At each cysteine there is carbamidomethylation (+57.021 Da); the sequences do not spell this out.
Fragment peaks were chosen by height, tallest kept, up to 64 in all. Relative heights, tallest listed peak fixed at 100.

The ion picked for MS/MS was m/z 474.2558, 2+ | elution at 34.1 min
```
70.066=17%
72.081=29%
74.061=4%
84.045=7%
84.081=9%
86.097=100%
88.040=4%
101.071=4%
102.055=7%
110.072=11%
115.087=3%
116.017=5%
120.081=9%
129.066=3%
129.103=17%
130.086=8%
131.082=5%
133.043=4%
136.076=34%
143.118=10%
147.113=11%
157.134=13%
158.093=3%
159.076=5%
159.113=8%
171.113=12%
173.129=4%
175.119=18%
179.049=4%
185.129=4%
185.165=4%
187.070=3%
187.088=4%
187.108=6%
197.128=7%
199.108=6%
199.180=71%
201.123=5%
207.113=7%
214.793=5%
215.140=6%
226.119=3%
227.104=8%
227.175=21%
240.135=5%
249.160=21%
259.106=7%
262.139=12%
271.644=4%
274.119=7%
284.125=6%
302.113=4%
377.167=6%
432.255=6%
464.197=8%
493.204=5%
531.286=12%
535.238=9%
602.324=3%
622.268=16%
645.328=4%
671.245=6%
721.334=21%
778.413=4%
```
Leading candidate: LIVSASDDK (50%); else LLVSASDDK (50%)
Ion assignments (top candidate): imm. V 72.081 | imm. K-NH3 84.081 | imm. L/I 86.097 | imm. D 88.040 | y1-H2O 129.103 | y1-NH3 130.086 | int. SA-CO 131.082 | y1 147.113 | int. SA 159.076 | int. VS-CO 159.113 | int. VS 187.108 | a2 199.180 | b2 227.175 | y2 262.139 | y3 377.167 | y4 464.197 | y5 535.238 | y6 622.268 | y7 721.334

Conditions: Species listed for the study: Bos taurus and Mus musculus. Conditions of this sample: material: retina serial section; section number: 2. Enzyme: trypsin. Acquired on Q Exactive HF with HCD.